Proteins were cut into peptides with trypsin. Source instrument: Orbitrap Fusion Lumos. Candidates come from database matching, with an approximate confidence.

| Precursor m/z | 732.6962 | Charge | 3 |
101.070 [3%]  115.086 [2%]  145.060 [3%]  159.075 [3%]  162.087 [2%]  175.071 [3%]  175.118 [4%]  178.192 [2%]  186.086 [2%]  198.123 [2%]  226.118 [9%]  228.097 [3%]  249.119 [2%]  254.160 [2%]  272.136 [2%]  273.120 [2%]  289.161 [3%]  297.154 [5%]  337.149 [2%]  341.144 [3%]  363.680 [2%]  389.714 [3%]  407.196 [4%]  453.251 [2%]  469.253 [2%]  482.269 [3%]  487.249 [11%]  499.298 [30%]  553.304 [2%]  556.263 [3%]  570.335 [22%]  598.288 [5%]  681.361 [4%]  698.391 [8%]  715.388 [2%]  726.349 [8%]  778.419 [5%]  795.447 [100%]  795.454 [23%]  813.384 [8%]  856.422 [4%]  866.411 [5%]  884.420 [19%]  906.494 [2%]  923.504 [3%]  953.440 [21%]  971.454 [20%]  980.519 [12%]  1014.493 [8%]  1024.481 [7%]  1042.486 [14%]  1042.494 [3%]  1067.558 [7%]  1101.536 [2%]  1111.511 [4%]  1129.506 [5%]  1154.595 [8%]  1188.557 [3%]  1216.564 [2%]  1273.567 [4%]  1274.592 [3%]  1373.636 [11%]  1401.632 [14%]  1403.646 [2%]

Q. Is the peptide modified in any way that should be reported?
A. No modifications to list.

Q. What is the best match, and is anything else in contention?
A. RPSQEQSASASSGQPQAPLNR
Assignment confidence: 99%

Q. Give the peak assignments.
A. Imm-Q 101.070 | internal SG 145.060 | internal SA 159.075 | internal SS 175.071 | y1 175.118 | internal GQ 186.086 | internal QP-CO 198.123 | internal QP 226.118 | b2 254.160 | y2-NH3 272.136 | internal SGQ 273.120 | y2 289.161 | internal PQA 297.154 | b6++ 363.680 | y7-NH3++ 389.714 | b7++ 407.196 | b4 469.253 | y4-NH3 482.269 | y4 499.298 | y5-NH3 553.304 | b11-H2O++ 556.263 | y5 570.335 | b5 598.288 | y6-NH3 681.361 | y6 698.391 | b6 726.349 | y7-NH3 778.419 | y7 795.447 | b7 813.384 | a8 856.422 | b8-H2O 866.411 | b8 884.420 | y8 923.504 | b9-H2O 953.440 | b9 971.454 | y9 980.519 | a10 1014.493 | b10-H2O 1024.481 | b10 1042.494 | y10 1067.558 | b11-H2O 1111.511 | b11 1129.506 | y11 1154.595 | a12 1188.557 | b12 1216.564 | b13 1273.567 | a14 1373.636 | b14 1401.632

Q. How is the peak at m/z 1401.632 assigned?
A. The annotation at m/z 1401.632 is b14, which stands for the first 14 residues (RPSQEQSASASSGQ), charge 1+.

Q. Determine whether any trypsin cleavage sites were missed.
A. Count: 0.